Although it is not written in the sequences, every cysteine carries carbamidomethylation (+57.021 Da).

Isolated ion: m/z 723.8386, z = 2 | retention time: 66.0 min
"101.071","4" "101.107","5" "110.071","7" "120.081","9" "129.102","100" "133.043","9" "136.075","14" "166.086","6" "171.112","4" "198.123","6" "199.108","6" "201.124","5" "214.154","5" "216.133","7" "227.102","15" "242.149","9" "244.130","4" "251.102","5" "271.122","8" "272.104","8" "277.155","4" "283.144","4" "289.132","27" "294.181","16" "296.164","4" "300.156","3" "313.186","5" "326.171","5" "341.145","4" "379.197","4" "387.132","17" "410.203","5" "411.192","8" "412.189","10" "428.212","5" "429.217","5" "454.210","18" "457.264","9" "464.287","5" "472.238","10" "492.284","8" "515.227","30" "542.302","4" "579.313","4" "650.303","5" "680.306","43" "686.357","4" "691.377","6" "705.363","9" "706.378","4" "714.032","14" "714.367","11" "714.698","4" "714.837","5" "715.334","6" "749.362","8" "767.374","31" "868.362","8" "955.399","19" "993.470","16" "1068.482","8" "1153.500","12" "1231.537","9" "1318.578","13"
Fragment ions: 166.086 = y1, 294.181 = y2, 454.210 = y3, 680.306 = y5, 868.362 = y7, 955.399 = y8, 1068.482 = y9, 1231.537 = y10, 1318.578 = y11, 216.133 = b2, 379.197 = b3, 492.284 = b4, 579.313 = b5, 767.374 = b7, 993.470 = b9, 1153.500 = b10, 277.155 = y2-NH3, 198.123 = b2-H2O, 199.108 = b2-NH3, 749.362 = b7-H2O, 101.107 = a1, 464.287 = a4, 714.837 = prec-H2O++, 201.124 = int. LS, 227.102 = int. PE, 251.102 = int. SY, 289.132 = int. CK, 387.132 = int. PEC, 515.227 = int. PECK, 120.081 = immonium F, 133.043 = immonium C(cam), 136.075 = immonium Y, 715.334 = prec-H2O++ isotope
Proposed peptide: KSYLSGMPECKF
Match confidence: 99%
Other contenders: none found
Chemical formula: C64H99N15O19S2 | Precursor error: -3.9 ppm | Matched intensity: 58% | Organism: Homo sapiens | Cleavage: one end was not made by the enzyme | Stretches of unproven order: G6-M7, P8-E9

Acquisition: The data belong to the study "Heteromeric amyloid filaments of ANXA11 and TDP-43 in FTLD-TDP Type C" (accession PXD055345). The sample is from Homo sapiens. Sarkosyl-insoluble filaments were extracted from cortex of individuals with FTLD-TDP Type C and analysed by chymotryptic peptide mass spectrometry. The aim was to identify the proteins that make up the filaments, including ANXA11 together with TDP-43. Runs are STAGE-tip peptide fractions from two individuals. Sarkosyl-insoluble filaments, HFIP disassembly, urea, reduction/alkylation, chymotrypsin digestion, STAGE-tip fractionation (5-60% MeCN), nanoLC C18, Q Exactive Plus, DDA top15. Sample details: material: prefrontal cortex, sarkosyl-insoluble filament extract; clinical group: FTLD-TDP type C; extract: sarkosyl-insoluble, chymotrypsin digest; fraction: 1. Proteins were proteolysed with chymotrypsin. For these measurements the instrument was Q Exactive Plus and fragmentation was done by HCD.